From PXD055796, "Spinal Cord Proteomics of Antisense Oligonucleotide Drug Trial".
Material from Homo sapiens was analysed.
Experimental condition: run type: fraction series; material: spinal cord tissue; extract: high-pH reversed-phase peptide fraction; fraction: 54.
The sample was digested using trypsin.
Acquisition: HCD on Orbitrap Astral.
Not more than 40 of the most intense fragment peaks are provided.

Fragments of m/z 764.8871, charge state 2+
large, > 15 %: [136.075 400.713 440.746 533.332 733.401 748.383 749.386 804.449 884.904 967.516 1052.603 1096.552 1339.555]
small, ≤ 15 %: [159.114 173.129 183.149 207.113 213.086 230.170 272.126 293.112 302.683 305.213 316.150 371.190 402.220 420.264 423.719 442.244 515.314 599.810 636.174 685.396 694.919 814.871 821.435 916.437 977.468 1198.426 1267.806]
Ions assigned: b2 at 533.332, b4 at 733.401, b5 at 804.449, b6 at 967.516, b7 at 1096.552, y3-H2O at 316.150, b2-H2O at 515.314, internal AEA at 272.126, immonium Y at 136.075
Sequences that fit: {"[TMTpro]-EVAEAYEVLSD": "95%"}
PTMs: a TMTpro tag on the N-terminus
Theoretical neutral mass: 1527.7629 Da
Error: -2.1 ppm
Intensity explained: 47%
Bonds covered: 5 of 10
Neutral mass: 1527.760 Da